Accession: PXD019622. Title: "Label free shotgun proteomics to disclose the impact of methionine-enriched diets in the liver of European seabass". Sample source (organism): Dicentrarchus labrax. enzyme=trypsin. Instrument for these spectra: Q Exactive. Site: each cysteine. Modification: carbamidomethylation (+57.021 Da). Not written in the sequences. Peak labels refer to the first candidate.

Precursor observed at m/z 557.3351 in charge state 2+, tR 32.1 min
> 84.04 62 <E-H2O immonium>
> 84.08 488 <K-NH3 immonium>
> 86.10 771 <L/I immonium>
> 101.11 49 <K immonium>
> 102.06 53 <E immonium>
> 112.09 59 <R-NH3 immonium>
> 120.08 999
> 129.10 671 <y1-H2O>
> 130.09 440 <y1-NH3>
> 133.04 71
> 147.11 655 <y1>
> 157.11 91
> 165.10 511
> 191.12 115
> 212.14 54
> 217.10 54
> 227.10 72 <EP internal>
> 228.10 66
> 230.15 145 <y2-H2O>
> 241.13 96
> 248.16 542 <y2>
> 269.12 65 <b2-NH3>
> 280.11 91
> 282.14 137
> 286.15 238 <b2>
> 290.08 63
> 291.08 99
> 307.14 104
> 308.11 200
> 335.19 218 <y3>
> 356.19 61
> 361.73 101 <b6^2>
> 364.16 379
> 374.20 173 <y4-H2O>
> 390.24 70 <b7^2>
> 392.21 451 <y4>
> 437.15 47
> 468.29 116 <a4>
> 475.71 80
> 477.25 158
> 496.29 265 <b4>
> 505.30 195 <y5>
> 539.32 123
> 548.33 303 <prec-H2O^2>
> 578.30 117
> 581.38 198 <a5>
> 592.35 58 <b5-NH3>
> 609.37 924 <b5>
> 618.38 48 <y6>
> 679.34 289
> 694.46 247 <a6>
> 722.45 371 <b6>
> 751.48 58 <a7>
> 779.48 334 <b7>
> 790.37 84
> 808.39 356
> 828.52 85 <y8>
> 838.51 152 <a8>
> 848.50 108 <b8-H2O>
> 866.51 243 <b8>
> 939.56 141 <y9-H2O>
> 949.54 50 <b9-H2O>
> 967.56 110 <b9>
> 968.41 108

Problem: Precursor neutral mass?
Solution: With 1.00728 as the proton mass, (m/z − 1.00728) × 2 = 1112.656 Da.

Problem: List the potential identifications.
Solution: REPLLIGSTK (0.99)
Probably mixed in: FCETTIGCK, 2+, precursor 558.25. Ions: y2 307.14, b2 308.11, y3 364.16, b3 437.15, y4 477.25, y5 578.30, y6 679.34, y7 808.39, y8 968.41